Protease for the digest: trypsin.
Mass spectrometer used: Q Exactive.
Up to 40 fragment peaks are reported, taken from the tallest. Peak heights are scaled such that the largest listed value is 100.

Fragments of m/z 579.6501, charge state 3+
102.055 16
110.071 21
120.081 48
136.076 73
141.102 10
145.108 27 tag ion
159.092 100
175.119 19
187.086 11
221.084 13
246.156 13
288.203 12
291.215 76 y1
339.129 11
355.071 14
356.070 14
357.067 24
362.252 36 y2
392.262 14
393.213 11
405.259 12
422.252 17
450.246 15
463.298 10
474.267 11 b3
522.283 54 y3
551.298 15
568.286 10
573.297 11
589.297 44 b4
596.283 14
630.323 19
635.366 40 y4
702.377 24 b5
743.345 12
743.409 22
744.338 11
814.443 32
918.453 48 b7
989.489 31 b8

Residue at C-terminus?
That is lysine (K).

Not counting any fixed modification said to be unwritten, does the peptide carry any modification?
Reportable modification: yes; an iTRAQ 4-plex tag on the N-terminus, carbamidomethylation on C11 and an iTRAQ 4-plex tag on K13.

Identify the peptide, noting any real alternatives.
[iTRAQ4plex]-ITDDLTDAILC[Carbamidomethyl]AK[iTRAQ4plex], confident

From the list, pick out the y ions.
y1, y2, y3 and y4.

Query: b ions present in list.
b3, b4, b5, b7 and b8.